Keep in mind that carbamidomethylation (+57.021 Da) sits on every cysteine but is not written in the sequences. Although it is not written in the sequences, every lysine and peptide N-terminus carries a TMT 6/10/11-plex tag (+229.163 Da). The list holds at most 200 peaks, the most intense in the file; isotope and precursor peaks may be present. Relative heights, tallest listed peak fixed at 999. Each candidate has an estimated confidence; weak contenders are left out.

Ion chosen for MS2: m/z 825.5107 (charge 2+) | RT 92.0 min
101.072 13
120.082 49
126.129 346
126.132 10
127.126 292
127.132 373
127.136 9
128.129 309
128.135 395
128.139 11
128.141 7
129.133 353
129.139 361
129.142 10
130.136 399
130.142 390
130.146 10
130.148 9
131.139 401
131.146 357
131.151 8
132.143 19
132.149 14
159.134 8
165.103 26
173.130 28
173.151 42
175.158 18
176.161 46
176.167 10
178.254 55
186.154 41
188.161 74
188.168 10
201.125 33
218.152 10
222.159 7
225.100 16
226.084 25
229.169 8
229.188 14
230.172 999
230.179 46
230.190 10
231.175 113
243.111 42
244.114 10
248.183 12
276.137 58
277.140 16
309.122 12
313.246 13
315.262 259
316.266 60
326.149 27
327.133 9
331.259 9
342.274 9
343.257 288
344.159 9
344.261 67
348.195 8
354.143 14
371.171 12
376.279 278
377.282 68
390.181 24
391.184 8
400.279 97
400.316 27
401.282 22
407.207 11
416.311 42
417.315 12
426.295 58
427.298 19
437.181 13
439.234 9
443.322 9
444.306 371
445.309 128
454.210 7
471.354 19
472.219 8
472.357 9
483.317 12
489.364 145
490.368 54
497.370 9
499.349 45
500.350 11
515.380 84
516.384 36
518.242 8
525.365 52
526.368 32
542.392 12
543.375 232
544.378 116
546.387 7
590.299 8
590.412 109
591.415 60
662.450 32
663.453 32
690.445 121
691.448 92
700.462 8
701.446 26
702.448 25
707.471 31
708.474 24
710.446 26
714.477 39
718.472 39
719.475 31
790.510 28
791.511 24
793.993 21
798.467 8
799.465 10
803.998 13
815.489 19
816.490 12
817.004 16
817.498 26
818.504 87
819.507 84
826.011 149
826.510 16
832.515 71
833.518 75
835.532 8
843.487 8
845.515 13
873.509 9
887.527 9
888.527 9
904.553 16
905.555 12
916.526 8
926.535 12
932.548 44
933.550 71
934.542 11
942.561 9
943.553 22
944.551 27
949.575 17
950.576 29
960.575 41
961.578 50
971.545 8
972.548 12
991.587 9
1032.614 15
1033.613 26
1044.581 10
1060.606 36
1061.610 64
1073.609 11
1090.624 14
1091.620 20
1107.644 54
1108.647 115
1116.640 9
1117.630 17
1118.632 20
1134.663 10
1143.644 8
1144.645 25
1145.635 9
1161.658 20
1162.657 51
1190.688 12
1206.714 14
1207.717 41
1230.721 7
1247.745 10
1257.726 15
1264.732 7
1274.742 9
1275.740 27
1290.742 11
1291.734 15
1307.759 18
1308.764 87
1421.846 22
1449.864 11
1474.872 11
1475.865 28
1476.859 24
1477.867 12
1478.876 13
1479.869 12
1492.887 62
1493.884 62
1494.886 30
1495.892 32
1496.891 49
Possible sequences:
1. ITVFQNQTLK [very strong, 99%]
PTMs: only the fixed ones; Formula: C70[13C]8H130N16[15N]2O20; Intensity explained: 79%; Cleavages seen: 9 of 9; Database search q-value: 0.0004; Precursor neutral mass: 1649.007 Da; Order not shown by the fragments: none
Annotated peaks: 101.072: immonium Q, 120.082: immonium F, 126.129: tag reporter, 126.132: tag reporter, 127.126: tag reporter, 127.132: tag reporter, 127.136: tag reporter, 128.129: tag reporter, 128.135: tag reporter, 128.139: tag reporter, 128.141: tag reporter, 129.133: tag reporter, 129.139: tag reporter, 129.142: tag reporter, 130.136: tag reporter, 130.142: tag reporter, 130.146: tag reporter, 130.148: tag reporter, 131.139: tag reporter, 131.146: tag reporter, 131.151: tag reporter, 132.143: tag reporter M+1, 132.149: tag reporter M+1, 173.130: int(TV-CO), 201.125: int(TV), 230.172: tag ion, 231.175: tag ion M+1, 243.111: int(QN), 244.114: int(QN) M+1, 276.137: int(FQ), 277.140: int(FQ) M+1, 315.262: a1, 316.266: a1 M+1, 326.149: int(NQT-H2O), 343.257: b1, 344.159: int(NQT), 344.261: b1 M+1, 348.195: int(TVF), 371.171: int(QNQ), 376.279: y1, 377.282: y1 M+1, 390.181: int(FQN), 391.184: int(FQN) M+1, 416.311: a2, 417.315: a2 M+1, 426.295: b2-H2O, 427.298: b2-H2O M+1, 444.306: b2, 445.309: b2 M+1, 471.354: y2-H2O, 472.219: int(QNQT), 472.357: y2-H2O M+1, 489.364: y2, 490.368: y2 M+1, 515.380: a3, 516.384: a3 M+1, 518.242: int(FQNQ), 525.365: b3-H2O, 526.368: b3-H2O M+1, 543.375: b3, 544.378: b3 M+1, 590.412: y3, 591.415: y3 M+1, 662.450: a4, 690.445: b4, 691.448: b4 M+1, 700.462: y4-H2O, 701.446: y4-NH3, 718.472: y4, 719.475: y4 M+1, 790.510: a5, 791.511: a5 M+1, 815.489: y5-NH3, 816.490: y5-NH3 M+1, 817.004: parent-NH3(2+), 817.498: parent-NH3(2+) M+1, 818.504: b5, 819.507: b5 M+1, 832.515: y5, 833.518: y5 M+1, 904.553: a6, 905.555: a6 M+1, 932.548: b6, 942.561: y6-H2O, 943.553: y6-NH3, 960.575: y6, 1032.614: a7, 1060.606: b7, 1090.624: y7-NH3, 1107.644: y7, 1143.644: b8-H2O, 1161.658: b8, 1206.714: y8, 1257.726: b9-NH3, 1274.742: b9, 1290.742: y9-NH3, 1307.759: y9

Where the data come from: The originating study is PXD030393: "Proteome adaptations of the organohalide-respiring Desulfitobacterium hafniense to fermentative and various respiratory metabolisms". The sample was sourced from Desulfitobacterium hafniense DCB-2. Recorded for this sample: strain: DCB-2; material: cells; extract: OFF-Gel peptide fraction; fraction: 12. Protein digestion was performed with trypsin. Instrument: Orbitrap Fusion Lumos, HCD.